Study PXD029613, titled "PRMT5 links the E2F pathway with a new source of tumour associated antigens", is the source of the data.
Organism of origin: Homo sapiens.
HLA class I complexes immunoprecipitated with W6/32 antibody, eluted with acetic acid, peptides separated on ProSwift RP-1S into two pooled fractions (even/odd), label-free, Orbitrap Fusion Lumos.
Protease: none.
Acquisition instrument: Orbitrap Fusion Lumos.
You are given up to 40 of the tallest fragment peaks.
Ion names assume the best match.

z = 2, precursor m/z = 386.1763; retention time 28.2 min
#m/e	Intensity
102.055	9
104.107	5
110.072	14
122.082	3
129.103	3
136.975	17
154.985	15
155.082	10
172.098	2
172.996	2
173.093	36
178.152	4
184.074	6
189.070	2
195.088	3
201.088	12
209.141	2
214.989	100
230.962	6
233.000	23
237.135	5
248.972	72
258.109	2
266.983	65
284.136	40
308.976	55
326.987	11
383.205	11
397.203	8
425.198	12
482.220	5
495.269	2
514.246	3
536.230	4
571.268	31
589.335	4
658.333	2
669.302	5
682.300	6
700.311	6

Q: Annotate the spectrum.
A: 284.136 -> y3 | 173.093 -> a2 | 571.268 -> y6 | 110.072 -> immonium H | 425.198 -> internal GMVH | 201.088 -> b2 | 383.205 -> y4 | 102.055 -> immonium E | 682.300 -> b7 | 700.311 -> y7 | 514.246 -> y5 | 258.109 -> b3

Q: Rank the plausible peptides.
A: AEGMVHGA, probability 99%

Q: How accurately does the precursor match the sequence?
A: The calculated m/z equals 386.1763; accordingly, the error equals -0.1 ppm.

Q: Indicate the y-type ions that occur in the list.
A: y3, y4, y5, y6 and y7.

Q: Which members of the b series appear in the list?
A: b2, b3 and b7.